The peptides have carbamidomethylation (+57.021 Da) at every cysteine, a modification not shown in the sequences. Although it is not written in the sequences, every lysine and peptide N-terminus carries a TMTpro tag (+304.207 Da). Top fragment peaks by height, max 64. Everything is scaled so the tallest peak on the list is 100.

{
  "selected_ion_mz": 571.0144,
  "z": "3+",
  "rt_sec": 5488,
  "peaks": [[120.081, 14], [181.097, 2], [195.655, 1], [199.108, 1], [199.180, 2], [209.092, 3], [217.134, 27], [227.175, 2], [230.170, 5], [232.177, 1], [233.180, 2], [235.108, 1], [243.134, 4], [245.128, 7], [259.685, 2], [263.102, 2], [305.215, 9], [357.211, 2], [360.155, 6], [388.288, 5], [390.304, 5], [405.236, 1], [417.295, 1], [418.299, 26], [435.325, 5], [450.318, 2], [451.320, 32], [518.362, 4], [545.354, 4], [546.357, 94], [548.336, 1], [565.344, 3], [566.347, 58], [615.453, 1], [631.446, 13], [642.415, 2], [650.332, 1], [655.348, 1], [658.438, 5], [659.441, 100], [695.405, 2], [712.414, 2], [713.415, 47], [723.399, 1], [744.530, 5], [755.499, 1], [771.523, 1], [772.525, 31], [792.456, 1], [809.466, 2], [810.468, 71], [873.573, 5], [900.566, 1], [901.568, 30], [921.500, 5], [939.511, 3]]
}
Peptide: LQLLEPFDK (confidence 99%)
Monoisotopic mass: 1710.0213 Da; Precursor mass error: +0.0 ppm; Intensity explained: 92%; Source protein: Aconitate hydratase, mitochondrial (Aco2, Q9ER34); Organism: Rattus norvegicus; Stretches of unproven order: none
Peak labels:
659.441 b3
546.357 b2
810.468 y4
566.347 y2
713.415 y3
451.320 y1
772.525 b4
901.568 b5
217.134 int(PF-28)
418.299 b1
120.081 immonium F
631.446 a3
305.215 cleaved tag
245.128 int(PF)
360.155 int(PFD)
921.500 y5-18
744.530 a4
873.573 a5
390.304 a1
243.134 int(LE)
518.362 a2
565.344 precursor-17^3+
939.511 y5
263.102 int(FD)
199.180 int(LL-28)
642.415 b3-17
357.211 y3^2+
695.405 y3-18
227.175 int(LL)
235.108 int(FD-28)
548.336 y2-18
755.499 b4-17
792.456 y4-18

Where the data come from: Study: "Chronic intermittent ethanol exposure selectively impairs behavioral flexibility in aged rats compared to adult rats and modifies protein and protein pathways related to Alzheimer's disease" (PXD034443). The specimen is from Rattus norvegicus. Conditions of this sample: material: hippocampus; time: young adult (8 weeks old at start); tmt mix: ethanol gavage and water gavage rats; fraction: 12. Digestion: trypsin. Spectrometer: Q Exactive HF.